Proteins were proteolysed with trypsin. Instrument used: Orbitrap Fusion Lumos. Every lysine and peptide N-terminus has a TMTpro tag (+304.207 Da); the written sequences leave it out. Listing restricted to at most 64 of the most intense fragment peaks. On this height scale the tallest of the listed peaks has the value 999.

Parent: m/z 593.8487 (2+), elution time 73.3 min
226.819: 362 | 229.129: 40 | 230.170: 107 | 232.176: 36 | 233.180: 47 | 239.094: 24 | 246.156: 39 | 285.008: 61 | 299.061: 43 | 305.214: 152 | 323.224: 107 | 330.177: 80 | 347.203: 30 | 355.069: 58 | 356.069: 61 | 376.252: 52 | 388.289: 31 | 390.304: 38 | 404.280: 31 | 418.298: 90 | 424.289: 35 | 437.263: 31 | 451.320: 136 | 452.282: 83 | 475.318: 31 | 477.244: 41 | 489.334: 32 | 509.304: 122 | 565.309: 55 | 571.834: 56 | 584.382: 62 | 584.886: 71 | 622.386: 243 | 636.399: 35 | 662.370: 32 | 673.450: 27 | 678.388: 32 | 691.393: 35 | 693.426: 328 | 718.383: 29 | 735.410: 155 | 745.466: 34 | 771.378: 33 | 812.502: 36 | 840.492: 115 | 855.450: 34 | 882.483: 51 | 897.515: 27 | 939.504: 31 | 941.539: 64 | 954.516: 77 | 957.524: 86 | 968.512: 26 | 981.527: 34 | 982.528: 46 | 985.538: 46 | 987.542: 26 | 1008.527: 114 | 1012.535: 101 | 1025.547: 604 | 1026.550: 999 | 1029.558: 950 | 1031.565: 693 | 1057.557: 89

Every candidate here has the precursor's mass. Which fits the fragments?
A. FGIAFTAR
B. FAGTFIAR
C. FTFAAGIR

Answer: A

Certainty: high
Fragment annotation: {"y2-NH3": 229.13, "y2": 246.16, "whole tag": 305.21, "y3-NH3": 330.18, "y3": 347.20, "a1": 424.29, "b1": 452.28, "y4-NH3": 477.24, "b2": 509.30, "y5": 565.31, "b3": 622.39, "y6": 678.39, "b4": 693.43, "y7-NH3": 718.38, "y7": 735.41, "a5": 812.50, "b5": 840.49, "b6": 941.54}